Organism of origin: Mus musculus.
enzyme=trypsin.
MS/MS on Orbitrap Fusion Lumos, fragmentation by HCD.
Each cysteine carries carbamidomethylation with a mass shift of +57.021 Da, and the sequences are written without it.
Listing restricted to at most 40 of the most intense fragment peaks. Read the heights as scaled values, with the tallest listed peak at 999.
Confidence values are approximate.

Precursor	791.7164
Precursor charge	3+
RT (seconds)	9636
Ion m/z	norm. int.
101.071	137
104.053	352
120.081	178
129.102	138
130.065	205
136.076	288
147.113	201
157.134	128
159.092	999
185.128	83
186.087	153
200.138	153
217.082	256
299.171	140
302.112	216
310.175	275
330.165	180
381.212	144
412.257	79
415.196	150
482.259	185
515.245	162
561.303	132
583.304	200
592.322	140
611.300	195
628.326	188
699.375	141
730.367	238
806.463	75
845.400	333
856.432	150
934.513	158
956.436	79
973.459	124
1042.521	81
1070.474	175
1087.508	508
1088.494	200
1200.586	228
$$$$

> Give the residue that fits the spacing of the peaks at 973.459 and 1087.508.
Gap of 114.049 observed, consistent with residue mass 114.043 for asparagine (N).

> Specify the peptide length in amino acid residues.
It has 20 residues.

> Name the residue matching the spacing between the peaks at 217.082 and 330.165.
The step is 113.083; leucine or isoleucine (L/I) has residue mass 113.084 and matches it.

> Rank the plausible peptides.
TDIANILDWMLNQDFTTAYK 0.99

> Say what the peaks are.
101.071 (immonium Q), 104.053 (immonium M), 120.081 (immonium F), 129.102 (y1-H2O), 136.076 (immonium Y), 147.113 (y1), 157.134 (IA-CO internal), 159.092 (immonium W), 185.128 (IA internal), 186.087 (AN internal), 217.082 (b2), 299.171 (IAN internal), 302.112 (DW internal), 310.175 (y2), 330.165 (b3), 381.212 (y3), 412.257 (IANI internal), 415.196 (LDW internal), 482.259 (y4), 515.245 (b5), 583.304 (y5), 611.300 (b6-NH3), 628.326 (b6), 730.367 (y6), 845.400 (y7), 856.432 (b8), 956.436 (y8-NH3), 973.459 (y8), 1042.521 (b9), 1070.474 (y9-NH3), 1087.508 (y9), 1200.586 (y10)